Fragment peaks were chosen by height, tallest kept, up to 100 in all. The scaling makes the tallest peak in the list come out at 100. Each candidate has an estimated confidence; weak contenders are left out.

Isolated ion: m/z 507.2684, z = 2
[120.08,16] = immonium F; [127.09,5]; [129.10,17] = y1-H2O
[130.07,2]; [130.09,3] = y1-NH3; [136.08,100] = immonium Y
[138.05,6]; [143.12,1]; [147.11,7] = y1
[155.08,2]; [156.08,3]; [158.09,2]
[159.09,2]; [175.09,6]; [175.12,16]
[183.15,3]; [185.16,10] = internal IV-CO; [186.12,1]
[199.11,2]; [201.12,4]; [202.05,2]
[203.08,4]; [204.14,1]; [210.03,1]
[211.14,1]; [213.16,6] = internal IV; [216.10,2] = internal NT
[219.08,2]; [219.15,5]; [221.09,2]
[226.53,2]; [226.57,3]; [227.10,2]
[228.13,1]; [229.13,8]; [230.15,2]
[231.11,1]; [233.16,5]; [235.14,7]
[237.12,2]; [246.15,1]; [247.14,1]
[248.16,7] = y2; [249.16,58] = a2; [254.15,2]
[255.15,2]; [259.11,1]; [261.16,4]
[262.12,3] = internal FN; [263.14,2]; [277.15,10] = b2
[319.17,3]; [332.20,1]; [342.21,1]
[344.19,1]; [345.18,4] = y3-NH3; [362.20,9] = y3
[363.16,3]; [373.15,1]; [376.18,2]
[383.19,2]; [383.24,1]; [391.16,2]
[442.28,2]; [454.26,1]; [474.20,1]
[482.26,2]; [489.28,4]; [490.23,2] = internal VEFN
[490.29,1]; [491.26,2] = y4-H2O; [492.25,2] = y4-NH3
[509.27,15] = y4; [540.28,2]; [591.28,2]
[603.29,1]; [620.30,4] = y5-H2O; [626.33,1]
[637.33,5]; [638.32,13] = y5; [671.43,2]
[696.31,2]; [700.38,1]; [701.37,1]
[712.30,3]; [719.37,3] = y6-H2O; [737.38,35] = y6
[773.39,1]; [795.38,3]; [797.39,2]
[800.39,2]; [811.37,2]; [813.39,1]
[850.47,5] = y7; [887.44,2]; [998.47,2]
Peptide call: YIVEFNTK
How sure: high
Also possible: n/a
Mods: none | Formula: C48H72N10O14 | Calculated mass: 1012.5229 Da | Mass error: -0.7 ppm | Intensity explained: 65% | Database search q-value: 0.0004 | Protein: Uncharacterized protein (Ferpe_0443, H9UAP0) | Residues: 477-484 | Organism: Fervidobacterium pennivorans | Order not shown by the fragments: none

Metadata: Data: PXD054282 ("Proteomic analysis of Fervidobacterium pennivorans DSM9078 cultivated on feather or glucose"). The sample under study is from Fervidobacterium pennivorans DSM 9078. Conditions of this sample: strain: DSM 9078; genome: CP003260. Digested with trypsin. Data acquired on Orbitrap Exploris 480.